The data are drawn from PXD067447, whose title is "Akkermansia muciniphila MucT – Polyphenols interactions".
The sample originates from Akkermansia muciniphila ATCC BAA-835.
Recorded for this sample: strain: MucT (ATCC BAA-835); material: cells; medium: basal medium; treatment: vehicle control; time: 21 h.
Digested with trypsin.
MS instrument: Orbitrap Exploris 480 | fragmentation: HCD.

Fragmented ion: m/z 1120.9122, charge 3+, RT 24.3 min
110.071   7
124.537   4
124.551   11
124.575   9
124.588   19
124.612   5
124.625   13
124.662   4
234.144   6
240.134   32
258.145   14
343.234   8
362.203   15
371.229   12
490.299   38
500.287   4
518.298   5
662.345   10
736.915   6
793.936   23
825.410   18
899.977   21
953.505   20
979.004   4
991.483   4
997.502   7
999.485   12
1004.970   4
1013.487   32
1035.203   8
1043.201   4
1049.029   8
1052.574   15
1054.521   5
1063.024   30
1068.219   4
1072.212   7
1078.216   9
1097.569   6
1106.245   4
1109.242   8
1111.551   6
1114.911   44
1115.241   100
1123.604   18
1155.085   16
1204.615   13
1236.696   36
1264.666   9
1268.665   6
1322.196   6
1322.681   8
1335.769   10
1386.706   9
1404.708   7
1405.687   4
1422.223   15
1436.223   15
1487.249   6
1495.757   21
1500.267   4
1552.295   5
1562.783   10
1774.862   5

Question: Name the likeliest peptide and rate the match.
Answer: ASVIFAEDTSRLNGTPDNHVLAVKYGDKGASK (high, 99%)

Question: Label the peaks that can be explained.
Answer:
ion	m/z
y2	234.144
y4	362.203
y5	490.299
y7	662.345
y8	825.410
y9	953.505
y10	1052.574
y11	1123.604
y12	1236.696
y13	1335.769
y14²⁺	736.915
y15²⁺	793.936
y17²⁺	899.977
y19²⁺	979.004
y24²⁺	1264.666
y26²⁺	1386.706
y27²⁺	1422.223
y28²⁺	1495.757
y29²⁺	1552.295
y29³⁺	1035.203
y30³⁺	1068.219
b3	258.145
b4	371.229
b5	518.298
b13	1404.708
b15	1562.783
b17	1774.862
b19²⁺	1013.487
b20²⁺	1063.024
b22²⁺	1155.085
b23²⁺	1204.615
b24²⁺	1268.665
b27²⁺	1436.223
b28²⁺	1500.267
y28-NH3²⁺	1487.249
b3-H2O	240.134
b5-H2O	500.287
b19-NH3²⁺	1004.970
a4	343.234
prec-H2O³⁺	1114.911
prec-NH3³⁺	1115.241
imm. H	110.071